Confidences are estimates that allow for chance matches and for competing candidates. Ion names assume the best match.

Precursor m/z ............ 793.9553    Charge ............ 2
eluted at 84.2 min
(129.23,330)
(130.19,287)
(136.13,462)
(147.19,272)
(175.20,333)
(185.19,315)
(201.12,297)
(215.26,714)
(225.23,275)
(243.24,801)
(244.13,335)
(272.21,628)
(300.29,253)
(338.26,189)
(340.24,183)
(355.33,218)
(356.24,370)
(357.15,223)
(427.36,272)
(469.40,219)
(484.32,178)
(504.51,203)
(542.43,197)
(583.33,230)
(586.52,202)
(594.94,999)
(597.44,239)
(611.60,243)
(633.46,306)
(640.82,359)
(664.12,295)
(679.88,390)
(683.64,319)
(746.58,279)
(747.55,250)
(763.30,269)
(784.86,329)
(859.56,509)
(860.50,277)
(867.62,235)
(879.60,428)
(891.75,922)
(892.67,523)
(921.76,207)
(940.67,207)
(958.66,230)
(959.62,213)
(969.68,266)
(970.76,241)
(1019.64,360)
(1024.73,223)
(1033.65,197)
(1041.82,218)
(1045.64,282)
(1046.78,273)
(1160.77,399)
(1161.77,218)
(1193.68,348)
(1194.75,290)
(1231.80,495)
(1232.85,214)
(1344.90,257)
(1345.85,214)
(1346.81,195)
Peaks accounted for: 129.23 (y1-H2O+), 147.19 (y1+), 201.12 (y2-NH3+), 215.26 (a2+), 225.23 (b2-H2O+), 243.24 (b2+), 300.29 (y3-NH3+), 338.26 (b3-H2O+), 356.24 (b3+), 427.36 (b4+), 542.43 (b5+), 633.46 (y7+), 664.12 (y14-H2O++), 746.58 (y8+), 784.86 (parent-H2O++), 859.56 (y9+), 860.50 (y9+ isotope), 940.67 (y10-H2O+), 958.66 (y10+), 1045.64 (y11+), 1160.77 (y12+), 1161.77 (y12+ isotope), 1231.80 (y13+), 1232.85 (y13+ isotope), 1344.90 (y14+), 1345.85 (y14+ isotope)
Peptide: [Acetyl]-TVLADSVIISTGAVAK [0.85]
Modifications: acetylation on the N-terminus
Precursor mass error: +2.1 ppm
Intensity explained: 41%
Cleavages seen: 9 of 15
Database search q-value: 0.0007

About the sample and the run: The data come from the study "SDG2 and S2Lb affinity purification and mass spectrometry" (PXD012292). The sample was taken from Arabidopsis thaliana. The sample: material: seedlings; time: 10 days old. Protease used: trypsin. The spectra were recorded on Orbitrap Fusion. Expect fragment mass errors of up to 0.5 m/z.